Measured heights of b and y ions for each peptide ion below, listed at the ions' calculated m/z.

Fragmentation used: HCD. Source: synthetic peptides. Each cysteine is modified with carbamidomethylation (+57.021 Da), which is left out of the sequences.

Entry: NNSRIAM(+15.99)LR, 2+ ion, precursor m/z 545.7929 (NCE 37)
175.119 100 y1
229.093 36 b2
288.203 28 y2
316.125 7 b3
328.677 4 b6++
388.234 2 y6++
431.750 5 y7++
435.238 7 y3
458.737 4 b8++
472.226 29 b4
488.771 6 y8++
506.276 27 y4
585.310 8 b5
619.360 23 y5
656.347 24 b6
803.383 16 b7
916.467 8 b8

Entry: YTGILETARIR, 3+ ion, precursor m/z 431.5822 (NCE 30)
175.119 7 y1
265.118 5 b2
288.203 1 y2
308.698 6 y5++
373.219 5 y6++
429.761 19 y7++
486.303 7 y8++
514.814 100 y9++
565.338 61 y10++
616.389 3 y5
745.432 3 y6
858.516 3 y7

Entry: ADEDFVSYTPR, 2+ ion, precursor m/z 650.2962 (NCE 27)
175.119 2 y1
187.071 19 b2
272.172 16 y2
316.114 8 b3
373.219 18 y3
431.141 17 b4
536.283 18 y4
557.264 1 y9++
578.209 16 b5
623.315 100 y5
677.278 7 b6
722.383 57 y6
764.310 2 b7
869.452 24 y7
927.373 1 b8
984.479 20 y8
1028.421 1 b9
1113.521 7 y9
1228.548 1 y10

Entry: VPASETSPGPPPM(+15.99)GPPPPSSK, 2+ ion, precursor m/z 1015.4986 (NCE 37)
147.113 5 y1
197.128 44 b2
234.145 11 y2
268.166 22 b3
355.198 17 b4
418.230 30 y4
484.240 27 b5
505.752 4 y10++
515.282 100 y5
554.279 11 y11++
585.288 11 b6
602.805 17 y12++
612.335 76 y6
672.320 10 b7
679.842 5 y14++
709.388 92 y7
766.409 38 y8
826.394 11 b9
913.445 6 y9
1010.498 17 y10
1107.550 22 y11
1204.603 30 y12
1261.625 8 y13
1358.677 26 y14

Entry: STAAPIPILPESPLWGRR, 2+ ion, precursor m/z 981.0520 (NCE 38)
175.119 50 y1
189.087 14 b2
260.124 60 b3
331.161 49 b4
388.242 4 y3
428.214 39 b5
541.298 14 b6
549.296 28 y9++
574.321 5 y4
605.838 20 y10++
638.351 6 b7
662.380 5 y11++
710.907 100 y12++
751.435 5 b8
784.458 10 y6
815.975 34 y14++
851.494 10 y15++
871.490 23 y7
887.012 2 y16++
1000.532 2 y8
1097.585 50 y9
1210.669 13 y10
1323.753 6 y11
1420.806 44 y12
1630.943 6 y14

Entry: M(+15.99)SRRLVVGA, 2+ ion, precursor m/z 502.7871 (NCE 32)
147.076 100 y2
246.145 62 y3
274.142 14 b4++
330.684 6 b5++
345.213 8 y4
380.218 19 b6++
385.753 13 y7++
429.269 24 y8++
429.753 25 b7++
458.263 11 b8++
547.277 5 b4
614.398 16 y6

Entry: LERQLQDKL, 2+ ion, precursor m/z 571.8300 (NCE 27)
132.102 2 y1
243.134 7 b2
260.197 23 y2
375.224 12 y3
399.235 5 b3
442.235 6 b7++
450.767 10 y7++
503.282 7 y4
506.283 32 b8++
515.288 60 y8++
527.294 8 b4
640.378 28 b5
768.436 69 b6
883.463 100 b7
1011.558 7 b8

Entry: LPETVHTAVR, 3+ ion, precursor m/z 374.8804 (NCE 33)
175.119 42 y1
211.144 4 b2
223.640 2 y4++
274.187 12 y2
292.169 66 y5++
339.184 2 b6++
340.187 1 b3
341.703 11 y6++
345.224 39 y3
389.708 1 b7++
392.227 18 y7++
441.234 1 b4
446.272 100 y4
456.749 20 y8++
474.761 1 b9++
505.275 18 y9++
540.303 1 b5
583.331 81 y5
682.399 23 y6
783.447 41 y7
912.490 20 y8

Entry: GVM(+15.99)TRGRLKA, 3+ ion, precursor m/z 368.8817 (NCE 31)
157.097 16 b2
218.150 3 y2
309.655 3 b6++
331.234 1 y3
350.732 6 y6++
401.256 28 y7++
474.774 100 y8++
524.308 6 y9++
544.357 9 y5

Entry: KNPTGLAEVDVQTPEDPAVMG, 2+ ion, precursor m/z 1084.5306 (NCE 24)
207.080 5 y2
474.238 65 y5
589.265 9 y6
611.351 11 b6
682.388 10 b7
811.431 17 b8
815.360 84 y8
847.915 37 b16++
896.442 6 b17++
910.499 21 b9
916.408 27 y9
931.960 66 b18++
981.494 100 b19++
1025.526 17 b10
1044.467 14 y10
1047.015 40 b20++
1124.595 25 b11
1252.653 25 b12
1353.701 52 b13

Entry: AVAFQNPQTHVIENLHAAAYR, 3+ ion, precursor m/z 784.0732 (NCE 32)
171.113 68 b2
175.119 18 y1
242.150 52 b3
338.182 10 y2
344.680 12 y6++
389.218 10 b4
409.219 9 y3
458.243 4 y8++
480.257 20 y4
517.277 4 b5
522.765 2 y9++
551.294 31 y5
579.307 3 y10++
597.307 2 b11++
628.841 4 y11++
631.320 4 b6
688.353 36 y6
697.370 13 y12++
747.894 17 y13++
775.392 4 b14++
801.437 10 y7
811.924 3 y14++
860.450 100 y15++
900.463 8 b16++
915.480 16 y8
917.471 40 y16++
981.501 11 y17++
1044.522 26 y9
1055.035 22 y18++
1090.553 35 y19++
1157.606 38 y10
1256.675 20 y11
1393.734 15 y12
1494.781 8 y13